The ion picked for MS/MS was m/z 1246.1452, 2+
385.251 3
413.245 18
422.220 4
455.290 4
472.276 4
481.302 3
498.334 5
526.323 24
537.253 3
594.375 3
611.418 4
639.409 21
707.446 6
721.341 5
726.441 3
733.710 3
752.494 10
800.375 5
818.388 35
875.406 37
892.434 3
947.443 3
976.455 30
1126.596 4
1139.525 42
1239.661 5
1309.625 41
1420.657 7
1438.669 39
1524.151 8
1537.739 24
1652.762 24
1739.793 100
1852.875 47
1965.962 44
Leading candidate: ADLLILLSDVEGLYTGPPSDSTSK, 99%
Formula: C110H179N25O40 | Monoisotopic mass: 2490.2741 Da | Error: +0.7 ppm | Bond coverage: 15 of 23 | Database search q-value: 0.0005 | Observed mass: 2490.276 Da | Order taken from the database: A1-L4, G12-L13, P18-S19, S21-K24
Annotated peaks: 413.245: b4+, 422.220: y4+, 526.323: b5+, 537.253: y5+, 639.409: b6+, 721.341: y7+, 752.494: b7+, 800.375: y8-H2O+, 818.388: y8+, 875.406: y9+, 976.455: y10+, 1139.525: y11+, 1309.625: y13+, 1420.657: y14-H2O+, 1438.669: y14+, 1537.739: y15+, 1652.762: y16+, 1739.793: y17+, 1852.875: y18+, 1965.962: y19+

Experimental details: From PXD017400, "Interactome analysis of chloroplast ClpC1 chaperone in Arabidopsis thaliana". The sample originates from Arabidopsis thaliana. Experimental condition: material: rosette leaf, StrepTactin affinity eluate. Protease for the digest: trypsin. The peptides were measured on Q Exactive.